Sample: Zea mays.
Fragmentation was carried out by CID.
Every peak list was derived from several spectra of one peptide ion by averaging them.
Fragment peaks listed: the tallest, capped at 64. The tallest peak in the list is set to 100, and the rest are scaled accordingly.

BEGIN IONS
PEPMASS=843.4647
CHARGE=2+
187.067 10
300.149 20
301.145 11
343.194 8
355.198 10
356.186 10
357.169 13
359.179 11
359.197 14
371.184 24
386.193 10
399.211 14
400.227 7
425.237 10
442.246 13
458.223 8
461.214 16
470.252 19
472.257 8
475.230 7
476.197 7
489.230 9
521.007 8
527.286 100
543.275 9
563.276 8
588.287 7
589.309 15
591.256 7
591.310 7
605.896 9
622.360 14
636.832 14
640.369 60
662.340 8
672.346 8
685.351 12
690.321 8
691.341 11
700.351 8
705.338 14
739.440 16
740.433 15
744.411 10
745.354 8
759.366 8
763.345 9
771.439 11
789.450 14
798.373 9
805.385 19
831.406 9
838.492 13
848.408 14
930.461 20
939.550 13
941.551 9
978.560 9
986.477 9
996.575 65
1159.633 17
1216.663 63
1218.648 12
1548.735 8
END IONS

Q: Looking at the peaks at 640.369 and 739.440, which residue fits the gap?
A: Observed 99.071, residue mass 99.068, matched to valine (V).

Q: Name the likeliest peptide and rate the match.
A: ALDAVGYGTVVLPAPSR
Conf.: very high
Lower-ranked matches: none

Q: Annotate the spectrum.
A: int. DA = 187.067; b3 = 300.149; a4 = 343.194; y3 = 359.197; b4 = 371.184; b5 = 470.252; b6 = 527.286; y6-H2O = 622.360; y6 = 640.369; a7 = 662.340; b7-H2O = 672.346; y14-NH3(2+) = 685.351; b7 = 690.321; y7 = 739.440; y7+i = 740.433; y8 = 838.492; b9 = 848.408; y9 = 939.550; y10-H2O = 978.560; y10 = 996.575; b12 = 1159.633; y12 = 1216.663